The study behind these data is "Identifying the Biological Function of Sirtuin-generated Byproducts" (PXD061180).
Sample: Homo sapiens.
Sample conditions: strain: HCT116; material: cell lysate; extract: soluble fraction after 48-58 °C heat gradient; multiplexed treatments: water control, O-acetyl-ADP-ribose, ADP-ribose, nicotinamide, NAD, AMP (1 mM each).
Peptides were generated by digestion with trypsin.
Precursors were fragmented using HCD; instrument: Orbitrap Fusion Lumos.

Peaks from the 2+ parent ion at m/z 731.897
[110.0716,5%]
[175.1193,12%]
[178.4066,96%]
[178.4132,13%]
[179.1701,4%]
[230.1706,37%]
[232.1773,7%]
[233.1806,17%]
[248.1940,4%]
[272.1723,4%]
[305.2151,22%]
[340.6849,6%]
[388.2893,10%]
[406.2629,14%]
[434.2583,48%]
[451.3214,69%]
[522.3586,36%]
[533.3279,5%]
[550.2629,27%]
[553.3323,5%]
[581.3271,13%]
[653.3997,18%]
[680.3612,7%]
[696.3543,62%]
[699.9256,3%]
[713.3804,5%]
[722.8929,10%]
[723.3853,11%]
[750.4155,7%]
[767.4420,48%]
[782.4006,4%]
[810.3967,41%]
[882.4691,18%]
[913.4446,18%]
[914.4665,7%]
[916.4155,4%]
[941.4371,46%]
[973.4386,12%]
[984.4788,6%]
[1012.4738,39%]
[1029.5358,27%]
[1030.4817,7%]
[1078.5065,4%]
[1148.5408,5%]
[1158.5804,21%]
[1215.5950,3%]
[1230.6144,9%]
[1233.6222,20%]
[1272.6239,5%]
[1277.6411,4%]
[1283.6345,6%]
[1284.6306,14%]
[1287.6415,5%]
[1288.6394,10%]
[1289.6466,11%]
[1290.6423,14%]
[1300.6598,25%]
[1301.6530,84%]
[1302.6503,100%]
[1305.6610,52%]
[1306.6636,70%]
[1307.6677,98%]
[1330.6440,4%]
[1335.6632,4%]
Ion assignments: y(1) +K[TMTpro] at 451.3214, y(2) +A at 522.3586, y(3) +M at 653.3997, y(4) +N at 767.4420, y(5) +D at 882.4691, y(6) +F at 1029.5358, b(1) +[TMTpro]-E at 434.2583, b(2) +F at 581.3271, b(3) +D at 696.3543, b(4) +N at 810.3967, b(5) +M at 941.4371, b(6) +A at 1012.4738, y(4)-NH3 at 750.4155, a(1) at 406.2629, a(2) at 553.3323, a(4) at 782.4006, a(5) at 913.4446, a(6) at 984.4788, prec-H2O++ at 722.8929, prec-NH3++ at 723.3853, intact tag at 305.2151
Proposed peptide: [TMTpro]-EFDNMAK[TMTpro] 0.99
Backbone bonds with an ion: 6 of 6 | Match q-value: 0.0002 | Protein: Transcription elongation factor A protein-like 4 (TCEAL4, Q96EI5) | Protein positions: 158-164